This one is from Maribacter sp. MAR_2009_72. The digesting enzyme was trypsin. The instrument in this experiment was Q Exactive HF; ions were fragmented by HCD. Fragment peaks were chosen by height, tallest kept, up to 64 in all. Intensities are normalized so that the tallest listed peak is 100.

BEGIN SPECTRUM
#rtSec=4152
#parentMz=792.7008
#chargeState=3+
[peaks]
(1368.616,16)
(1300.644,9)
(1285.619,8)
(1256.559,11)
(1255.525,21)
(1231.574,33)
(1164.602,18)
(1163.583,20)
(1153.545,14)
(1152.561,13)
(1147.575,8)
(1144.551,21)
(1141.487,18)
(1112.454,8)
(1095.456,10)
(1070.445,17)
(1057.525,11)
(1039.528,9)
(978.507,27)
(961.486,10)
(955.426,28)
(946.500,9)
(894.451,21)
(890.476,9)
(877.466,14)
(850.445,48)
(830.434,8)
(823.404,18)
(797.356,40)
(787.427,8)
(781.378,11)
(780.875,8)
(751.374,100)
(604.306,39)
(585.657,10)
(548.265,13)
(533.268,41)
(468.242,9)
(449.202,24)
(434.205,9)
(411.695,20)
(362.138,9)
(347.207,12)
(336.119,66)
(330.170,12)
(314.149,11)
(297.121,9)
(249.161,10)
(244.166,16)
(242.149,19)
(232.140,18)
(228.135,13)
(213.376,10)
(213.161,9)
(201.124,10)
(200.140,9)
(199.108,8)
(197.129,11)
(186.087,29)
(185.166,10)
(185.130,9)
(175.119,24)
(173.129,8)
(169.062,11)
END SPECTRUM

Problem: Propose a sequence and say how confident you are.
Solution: DGYLVMTEVLNADGTPHESN[Deamidated]GR
Posterior probability: 95%
Other contenders: -

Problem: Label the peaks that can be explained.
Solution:
- y1, 175.119
- y2, 232.140
- b3, 336.119
- int(MTE), 362.138
- y4, 434.205
- b4, 449.202
- b5, 548.265
- y7, 797.356
- y9, 955.426
- y10, 1070.445
- y11, 1141.487
- y12, 1255.525
- y13, 1368.616

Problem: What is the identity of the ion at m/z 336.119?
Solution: m/z: 336.119 | Ion: b3 | Description: the first 3 residues (DGY), charge 1+

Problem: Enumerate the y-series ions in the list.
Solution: y1, y2, y4, y7, y9, y10, y11, y12 and y13.